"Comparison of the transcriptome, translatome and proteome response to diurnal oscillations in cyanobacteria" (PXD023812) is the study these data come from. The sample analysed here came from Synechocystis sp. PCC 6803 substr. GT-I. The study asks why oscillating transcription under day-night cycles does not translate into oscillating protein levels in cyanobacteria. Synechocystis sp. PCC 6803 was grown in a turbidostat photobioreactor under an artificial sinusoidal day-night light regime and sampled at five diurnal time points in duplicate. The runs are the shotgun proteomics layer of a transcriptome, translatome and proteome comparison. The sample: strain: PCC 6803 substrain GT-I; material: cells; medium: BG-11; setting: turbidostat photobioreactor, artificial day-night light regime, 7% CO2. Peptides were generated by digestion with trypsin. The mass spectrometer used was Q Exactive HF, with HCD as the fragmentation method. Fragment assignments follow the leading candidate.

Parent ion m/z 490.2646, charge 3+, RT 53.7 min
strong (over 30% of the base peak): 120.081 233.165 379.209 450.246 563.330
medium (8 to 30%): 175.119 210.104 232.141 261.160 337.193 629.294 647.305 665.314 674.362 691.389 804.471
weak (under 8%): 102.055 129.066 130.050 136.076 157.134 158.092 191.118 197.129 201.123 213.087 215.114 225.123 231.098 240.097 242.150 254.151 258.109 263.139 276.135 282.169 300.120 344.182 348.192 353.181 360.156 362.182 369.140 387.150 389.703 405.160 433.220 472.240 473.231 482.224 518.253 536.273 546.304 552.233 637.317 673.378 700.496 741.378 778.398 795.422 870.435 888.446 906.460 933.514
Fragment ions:
y1 +R 175.12
y2 +G 232.14
y3 +F 379.21
y4 +A 450.25
y5 +I 563.33
y5++ 282.17
y6 +Q 691.39
y7 +L 804.47
y8 +E 933.51
b2 +FL 261.16
b3 +S 348.19
b5 +ST 536.27
b6 +E 665.31
b7 +L 778.40
b8 +Q 906.46
y1-NH3 158.09
y2-NH3 215.11
y3-NH3 362.18
y4-NH3 433.22
y5-NH3 546.30
y6-NH3 674.36
b6-H2O 647.31
b8-H2O 888.45
a2 233.17
a6 637.32
int(LS) 201.12
int(TE-H2O) 213.09
int(TE) 231.10
int(LQ) 242.15
int(AFG) 276.14
int(TEL) 344.18
int(SSTE) 405.16
int(TELQ) 472.24
E immonium 102.06
F immonium 120.08
Candidate peptides:
  FLSSTELQIAFGR [confident]
Backbone bonds with an ion: 10 of 12
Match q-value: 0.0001
Protein match: C-phycocyanin alpha subunit (cpcA, Q54715)
Position in protein: 18-30
Taxon: Synechocystis sp.
Neutral mass: 1467.772 Da
Residues the ladder does not order: F1-L2, S4-T5